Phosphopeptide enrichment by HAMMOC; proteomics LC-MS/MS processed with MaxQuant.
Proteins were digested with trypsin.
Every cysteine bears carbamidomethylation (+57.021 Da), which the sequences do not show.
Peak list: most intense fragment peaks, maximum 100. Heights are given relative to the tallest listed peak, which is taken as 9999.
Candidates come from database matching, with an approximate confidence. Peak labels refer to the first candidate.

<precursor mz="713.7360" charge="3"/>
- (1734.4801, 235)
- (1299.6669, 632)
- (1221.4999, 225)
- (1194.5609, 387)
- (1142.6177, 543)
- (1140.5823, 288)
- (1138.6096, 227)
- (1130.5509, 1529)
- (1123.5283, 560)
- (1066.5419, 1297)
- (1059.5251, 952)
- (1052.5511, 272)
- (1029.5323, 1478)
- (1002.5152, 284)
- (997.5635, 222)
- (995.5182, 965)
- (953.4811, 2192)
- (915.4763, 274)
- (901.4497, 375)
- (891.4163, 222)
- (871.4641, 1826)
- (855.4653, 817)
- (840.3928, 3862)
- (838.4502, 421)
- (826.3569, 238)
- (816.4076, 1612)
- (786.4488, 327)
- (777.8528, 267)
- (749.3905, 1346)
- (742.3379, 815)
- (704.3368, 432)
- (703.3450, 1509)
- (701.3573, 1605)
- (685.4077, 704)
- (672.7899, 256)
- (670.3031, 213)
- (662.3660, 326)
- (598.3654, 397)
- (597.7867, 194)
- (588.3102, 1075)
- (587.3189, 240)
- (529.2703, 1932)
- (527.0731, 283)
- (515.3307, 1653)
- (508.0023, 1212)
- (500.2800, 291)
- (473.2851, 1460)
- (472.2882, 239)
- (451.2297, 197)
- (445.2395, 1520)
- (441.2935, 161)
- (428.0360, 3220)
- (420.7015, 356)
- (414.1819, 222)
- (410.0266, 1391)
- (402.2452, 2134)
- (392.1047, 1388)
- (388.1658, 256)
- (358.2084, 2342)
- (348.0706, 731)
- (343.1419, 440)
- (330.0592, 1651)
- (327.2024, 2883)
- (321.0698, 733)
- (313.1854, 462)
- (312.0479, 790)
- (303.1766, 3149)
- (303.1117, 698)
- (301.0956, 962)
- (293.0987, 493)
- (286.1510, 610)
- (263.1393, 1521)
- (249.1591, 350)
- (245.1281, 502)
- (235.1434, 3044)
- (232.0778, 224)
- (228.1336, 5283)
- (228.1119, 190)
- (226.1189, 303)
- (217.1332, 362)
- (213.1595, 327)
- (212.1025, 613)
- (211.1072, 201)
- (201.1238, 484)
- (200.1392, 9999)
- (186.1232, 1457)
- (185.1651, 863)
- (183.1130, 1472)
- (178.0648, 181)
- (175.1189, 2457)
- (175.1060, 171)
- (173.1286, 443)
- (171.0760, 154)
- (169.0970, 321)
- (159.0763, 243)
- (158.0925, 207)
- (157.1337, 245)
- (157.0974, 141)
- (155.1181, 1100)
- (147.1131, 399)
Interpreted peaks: y1 = 147.1131, y3 = 358.2084, y4 = 445.2395, y6 = 587.3189, y7 = 701.3573, y9 = 871.4641, y11 = 1029.5323, y12 = 1142.6177, b2 = 186.1232, b2-NH3 = 169.0970
Best hit: GKPSKPFVGVLSAGINAASPNK
ID confidence: strong, 90%
Not ruled out: none close
Modifications: none; Formula: C96H159N27O28; Calculated mass: 2138.1848 Da; Error: +0.6 ppm; Matched intensity: 12%; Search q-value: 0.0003; Residues whose order the peaks leave open: G1-K2, P3-V10, S12-A13, G14-I15, P20-N21